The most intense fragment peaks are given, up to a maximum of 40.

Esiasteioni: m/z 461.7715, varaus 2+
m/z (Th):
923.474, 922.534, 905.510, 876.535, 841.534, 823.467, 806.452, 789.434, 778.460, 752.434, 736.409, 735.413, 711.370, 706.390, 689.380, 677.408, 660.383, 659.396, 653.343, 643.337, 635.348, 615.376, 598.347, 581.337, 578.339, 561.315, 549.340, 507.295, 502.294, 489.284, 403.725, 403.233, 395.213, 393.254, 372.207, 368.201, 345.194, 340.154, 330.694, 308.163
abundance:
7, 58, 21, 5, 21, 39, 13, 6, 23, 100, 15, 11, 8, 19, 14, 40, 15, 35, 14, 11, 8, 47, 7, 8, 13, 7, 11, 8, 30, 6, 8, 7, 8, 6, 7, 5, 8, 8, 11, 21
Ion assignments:
  308.163 b3
  330.694 b6-17(2+)
  368.201 y6-17(2+)
  403.233 b7(2+)
  403.725 y7-17(2+)
  502.294 y4
  507.295 int. HLKQ
  549.340 b5
  598.347 y5-17
  615.376 y5
  659.396 b6-18
  660.383 b6-17
  677.408 b6
  735.413 y6-17
  752.434 y6
  806.452 y7-17
  823.467 y7
  922.534 prec
Proposed sequence: VAHLKQQV
Conf.: 99%
Modified residues: none
Precursor mass error: -12.1 ppm
Matched intensity: 66%
Protein: Ubiquitin-like protein ISG15 (ISG15, P05161)

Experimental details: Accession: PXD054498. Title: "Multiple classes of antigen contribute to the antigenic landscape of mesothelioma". Organism: Homo sapiens. Sample conditions: material: pleural effusion cells; clinical group: epithelioid malignant pleural mesothelioma; extract: HLA class I peptides (W6/32 immunoprecipitation). Measurement was carried out with no protease digestion. MS instrument: Bruker Daltonics timsTOF series.